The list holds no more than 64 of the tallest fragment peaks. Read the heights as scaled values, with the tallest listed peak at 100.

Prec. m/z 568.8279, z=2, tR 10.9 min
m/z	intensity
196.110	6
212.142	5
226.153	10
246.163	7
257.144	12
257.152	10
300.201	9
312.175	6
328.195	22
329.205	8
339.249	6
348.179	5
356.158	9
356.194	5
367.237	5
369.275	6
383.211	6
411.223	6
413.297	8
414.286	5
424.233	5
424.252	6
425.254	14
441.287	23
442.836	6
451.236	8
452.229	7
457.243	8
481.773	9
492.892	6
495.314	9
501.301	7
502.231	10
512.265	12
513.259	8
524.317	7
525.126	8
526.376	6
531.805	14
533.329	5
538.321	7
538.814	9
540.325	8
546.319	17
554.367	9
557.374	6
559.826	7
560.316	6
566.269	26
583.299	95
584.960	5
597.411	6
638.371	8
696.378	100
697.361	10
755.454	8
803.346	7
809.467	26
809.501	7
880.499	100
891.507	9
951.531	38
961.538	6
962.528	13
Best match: K(+57.02)AALIAEHAR (moderate, 65%); else (+57.02)-KAALIAEHAR (very low, 25%)
The doubt is over which residue is modified.
Source protein: Small ribosomal subunit protein uS15 (rpsO, B8GWZ1) | Protein positions: 8-17 | Organism: Caulobacter vibrioides | Neutral mass: 1135.641 Da
Marked peaks for the first candidate:
383.211  y3
512.265  y4
583.299  y5
696.378  y6
809.467  y7
880.499  y8
951.531  y9
328.195  b3
441.287  b4
554.367  b5
891.507  b8
962.528  b9
481.773  b9(2+)
566.269  y5-17
424.252  b4-17
300.201  a3
559.826  precursor-18(2+)
560.316  precursor-17(2+)

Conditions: Sample source (organism): Caulobacter vibrioides NA1000. Sample conditions: strain: NA1000; medium: PYE. Proteins were cut into peptides with trypsin. Data acquired on timsTOF Pro.